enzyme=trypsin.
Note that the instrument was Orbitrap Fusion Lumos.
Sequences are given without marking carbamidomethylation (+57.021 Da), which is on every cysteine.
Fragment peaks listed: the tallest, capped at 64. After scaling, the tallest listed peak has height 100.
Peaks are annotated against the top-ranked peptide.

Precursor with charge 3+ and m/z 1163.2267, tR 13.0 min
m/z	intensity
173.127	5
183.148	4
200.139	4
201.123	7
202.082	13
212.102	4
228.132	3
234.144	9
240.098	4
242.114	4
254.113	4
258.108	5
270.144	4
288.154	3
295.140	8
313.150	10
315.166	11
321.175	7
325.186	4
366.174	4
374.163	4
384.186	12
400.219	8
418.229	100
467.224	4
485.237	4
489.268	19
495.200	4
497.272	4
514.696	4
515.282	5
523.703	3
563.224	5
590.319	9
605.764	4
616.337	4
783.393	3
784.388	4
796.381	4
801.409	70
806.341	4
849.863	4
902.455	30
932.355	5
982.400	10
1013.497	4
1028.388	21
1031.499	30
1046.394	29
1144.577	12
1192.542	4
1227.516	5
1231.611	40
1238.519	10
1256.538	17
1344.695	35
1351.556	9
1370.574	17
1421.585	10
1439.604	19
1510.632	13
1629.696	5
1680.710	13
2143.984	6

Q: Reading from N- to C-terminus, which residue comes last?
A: Lysine, symbol K.

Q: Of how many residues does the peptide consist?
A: Residues: 32.

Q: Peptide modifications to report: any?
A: Yes. Modification list: oxidation on M4.

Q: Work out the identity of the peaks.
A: 234.144 [y2]; 321.175 [y3]; 418.229 [y4]; 489.268 [y5]; 590.319 [y6]; 801.409 [y8]; 902.455 [y9]; 1031.499 [y10]; 1144.577 [y11]; 1231.611 [y12]; 1344.695 [y13]; 258.108 [b2]; 932.355 [b7]; 1046.394 [b8]; 523.703 [b8(2+)]; 1256.538 [b10]; 1370.574 [b11]; 1629.696 [b14]; 2143.984 [b19]; 400.219 [y4-H2O]; 783.393 [y8-H2O]; 784.388 [y8-NH3]; 1013.497 [y10-H2O]; 240.098 [b2-H2O]; 982.400 [b8-CH4SO]; 1028.388 [b8-H2O]; 514.696 [b8-H2O(2+)]; 563.224 [b9-H2O(2+)]; 1192.542 [b10-CH4SO]; 1238.519 [b10-H2O]; 1439.604 [b12-H2O]; 1510.632 [b13-H2O]; 806.341 [b14-H2O(2+)]; 849.863 [b15-H2O(2+)]; 173.127 [internal-SI-CO]; 200.139 [internal-IN-CO]; 201.123 [internal-SI]; 202.082 [internal-NS]; 212.102 [internal-NP]; 228.132 [internal-IN]; 270.144 [internal-TAP]; 288.154 [internal-SIS]; 295.140 [internal-TPN-H2O]; 313.150 [internal-TPN]; 315.166 [internal-INS]; 325.186 [internal-NPI]; 374.163 [internal-NSAT]; 384.186 [internal-PNTA]

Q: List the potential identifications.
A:
#1 EQFM[Oxidation]ENHNPINSATSISNIISIETPNTAPSSK	0.99

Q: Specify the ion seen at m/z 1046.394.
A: Ion: b8. m/z: 1046.394. Corresponds to the first 8 residues (EQFMENHN), charge 1+.

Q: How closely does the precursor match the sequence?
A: The calculated m/z comes out at 1163.2264, for an error of +0.3 ppm.

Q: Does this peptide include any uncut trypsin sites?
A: It has none.

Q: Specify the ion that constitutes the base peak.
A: The peak at m/z 418.229 is y4: the last 4 residues (PSSK), charge 1+.